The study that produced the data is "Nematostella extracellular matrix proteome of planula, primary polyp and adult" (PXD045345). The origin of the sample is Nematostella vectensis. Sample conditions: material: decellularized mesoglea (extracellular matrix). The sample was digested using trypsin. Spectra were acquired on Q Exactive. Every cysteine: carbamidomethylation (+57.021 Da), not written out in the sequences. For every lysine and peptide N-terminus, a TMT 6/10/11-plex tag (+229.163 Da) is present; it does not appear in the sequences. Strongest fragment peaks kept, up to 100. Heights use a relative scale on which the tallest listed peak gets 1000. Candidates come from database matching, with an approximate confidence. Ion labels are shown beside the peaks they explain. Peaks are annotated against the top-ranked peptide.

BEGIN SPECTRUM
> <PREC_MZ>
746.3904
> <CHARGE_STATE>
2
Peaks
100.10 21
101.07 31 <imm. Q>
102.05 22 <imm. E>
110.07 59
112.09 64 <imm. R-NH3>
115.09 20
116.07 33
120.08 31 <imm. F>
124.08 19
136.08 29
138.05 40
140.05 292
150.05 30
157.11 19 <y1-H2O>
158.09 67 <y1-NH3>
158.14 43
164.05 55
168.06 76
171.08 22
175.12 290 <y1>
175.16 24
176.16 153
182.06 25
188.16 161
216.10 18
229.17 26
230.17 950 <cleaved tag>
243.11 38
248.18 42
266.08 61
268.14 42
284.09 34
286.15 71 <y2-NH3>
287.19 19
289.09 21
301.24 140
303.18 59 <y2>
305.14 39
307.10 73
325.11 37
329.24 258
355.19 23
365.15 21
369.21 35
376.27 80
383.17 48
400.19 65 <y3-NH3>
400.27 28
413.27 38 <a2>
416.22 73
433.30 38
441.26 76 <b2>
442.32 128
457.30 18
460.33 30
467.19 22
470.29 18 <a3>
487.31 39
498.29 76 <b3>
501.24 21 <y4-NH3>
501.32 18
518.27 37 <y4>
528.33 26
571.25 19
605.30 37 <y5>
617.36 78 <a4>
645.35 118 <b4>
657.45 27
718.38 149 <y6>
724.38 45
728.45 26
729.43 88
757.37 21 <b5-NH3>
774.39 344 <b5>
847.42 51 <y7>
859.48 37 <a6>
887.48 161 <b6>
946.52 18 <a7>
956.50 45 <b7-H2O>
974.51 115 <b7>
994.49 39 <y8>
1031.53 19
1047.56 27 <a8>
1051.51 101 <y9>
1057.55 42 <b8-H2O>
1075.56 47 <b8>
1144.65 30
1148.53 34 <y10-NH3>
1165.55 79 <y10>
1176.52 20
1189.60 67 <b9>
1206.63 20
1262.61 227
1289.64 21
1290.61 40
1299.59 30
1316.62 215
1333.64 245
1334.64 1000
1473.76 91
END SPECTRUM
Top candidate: PNGFELSTNQR (0.99)
Chemical formula: C61[13C]4H103N18[15N]O21
Intensity explained: 43%
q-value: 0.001
Organism: Nematostella vectensis
Cleavage: one end was not made by the enzyme